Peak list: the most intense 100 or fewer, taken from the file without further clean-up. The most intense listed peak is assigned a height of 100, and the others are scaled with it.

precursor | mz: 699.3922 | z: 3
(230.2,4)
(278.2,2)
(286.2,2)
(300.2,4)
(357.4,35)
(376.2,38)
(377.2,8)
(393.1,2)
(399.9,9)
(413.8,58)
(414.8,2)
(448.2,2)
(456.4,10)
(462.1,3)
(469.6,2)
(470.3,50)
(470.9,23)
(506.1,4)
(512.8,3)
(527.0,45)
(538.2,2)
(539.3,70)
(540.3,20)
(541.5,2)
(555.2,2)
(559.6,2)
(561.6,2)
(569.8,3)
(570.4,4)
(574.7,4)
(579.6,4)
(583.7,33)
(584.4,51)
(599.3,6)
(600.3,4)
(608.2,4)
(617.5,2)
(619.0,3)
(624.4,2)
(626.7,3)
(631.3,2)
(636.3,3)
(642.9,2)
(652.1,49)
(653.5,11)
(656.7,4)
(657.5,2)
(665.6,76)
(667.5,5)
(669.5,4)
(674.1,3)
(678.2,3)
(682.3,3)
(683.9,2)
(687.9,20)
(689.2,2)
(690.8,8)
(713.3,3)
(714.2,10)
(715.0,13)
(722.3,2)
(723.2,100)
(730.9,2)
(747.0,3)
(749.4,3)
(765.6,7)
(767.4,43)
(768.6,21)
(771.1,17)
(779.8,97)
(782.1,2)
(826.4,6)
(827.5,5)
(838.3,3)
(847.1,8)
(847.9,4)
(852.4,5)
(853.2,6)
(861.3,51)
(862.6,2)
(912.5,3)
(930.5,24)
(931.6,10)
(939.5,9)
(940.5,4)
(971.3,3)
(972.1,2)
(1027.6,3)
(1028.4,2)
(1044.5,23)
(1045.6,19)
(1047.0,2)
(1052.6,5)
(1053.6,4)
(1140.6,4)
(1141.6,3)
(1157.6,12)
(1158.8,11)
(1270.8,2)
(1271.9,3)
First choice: (+229.16)-MTHNLLLNYDLYK(+229.16) (99%)
Molecular formula: C91[13C]8H156N20[15N]2O25S
Precursor mass error: +0.3 ppm
Intensity explained: 66%
Bond coverage: 10 of 12
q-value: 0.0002
Source protein: histone deacetylase (PAPYR_2884, A0ABQ8URG7)
Position in protein: 33-45
Organism: Paratrimastix pyriformis
Precursor neutral mass: 2095.155 Da
Residues whose order the peaks leave open: M1-H3
Fragment assignments: {"357.4": "b4++", "376.2": "y1+", "377.2": "y1+ iso1", "413.8": "b5++", "470.3": "b6++", "527.0": "b7++", "539.3": "y2+", "540.3": "y2+ iso1", "583.7": "b8++", "599.3": "b3+", "665.6": "b9++", "713.3": "b4+", "723.2": "b10++", "767.4": "y4+", "768.6": "y4+ iso1", "779.8": "b11++", "826.4": "b5+", "861.3": "b12++", "930.5": "y5+", "931.6": "y5+ iso1", "939.5": "b6+", "940.5": "b6+ iso1", "1044.5": "y6+", "1052.6": "b7+", "1053.6": "b7+ iso1", "1157.6": "y7+", "1270.8": "y8+"}

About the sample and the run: The material is from Paratrimastix pyriformis. Sample conditions: material: cells; tmt channels: differential centrifugation subcellular fractions (LOPIT). Proteolysis: trypsin. The instrument was Orbitrap Fusion, and the fragmentation method was CID. Fragments were measured at unit resolution, so match them within 0.5 m/z.